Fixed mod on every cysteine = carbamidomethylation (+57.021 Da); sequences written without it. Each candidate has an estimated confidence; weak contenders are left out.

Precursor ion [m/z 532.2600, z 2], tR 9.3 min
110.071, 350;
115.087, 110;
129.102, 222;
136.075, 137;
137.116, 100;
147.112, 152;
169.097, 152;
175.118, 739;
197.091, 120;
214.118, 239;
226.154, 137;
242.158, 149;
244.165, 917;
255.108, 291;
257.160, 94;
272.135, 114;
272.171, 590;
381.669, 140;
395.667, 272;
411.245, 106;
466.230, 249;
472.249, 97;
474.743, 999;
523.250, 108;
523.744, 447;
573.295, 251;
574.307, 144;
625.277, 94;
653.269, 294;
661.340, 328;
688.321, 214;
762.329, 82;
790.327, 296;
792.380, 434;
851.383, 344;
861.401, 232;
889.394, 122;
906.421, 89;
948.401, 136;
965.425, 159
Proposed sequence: DRMSYHVR
Chance of being right: 0.90
Other possibilities: none close
Modified residues: none | Monoisotopic mass: 1062.5029 Da | Error: +2.4 ppm | Cleavages seen: 7 of 7 | Neutral mass: 1062.505 Da | Order taken from the database: none
Ions assigned: 110.07 -> immonium H; 136.08 -> immonium Y; 175.12 -> y1; 255.11 -> b2-NH3; 257.16 -> y2-NH3; 272.14 -> b2; 395.67 -> b6 2+; 411.25 -> y3; 466.23 -> y7-NH3 2+; 474.74 -> y7 2+; 523.25 -> p-H2O 2+; 523.74 -> p-NH3 2+; 574.31 -> y4; 625.28 -> a5; 653.27 -> b5; 661.34 -> y5; 762.33 -> a6; 790.33 -> b6; 792.38 -> y6; 861.40 -> a7; 889.39 -> b7

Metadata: The sample comes from Homo sapiens. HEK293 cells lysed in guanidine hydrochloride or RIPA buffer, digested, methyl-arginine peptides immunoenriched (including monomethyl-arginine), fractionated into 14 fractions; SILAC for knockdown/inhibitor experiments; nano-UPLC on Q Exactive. The peptides come from proteins digested with trypsin. Fragmentation was carried out by HCD.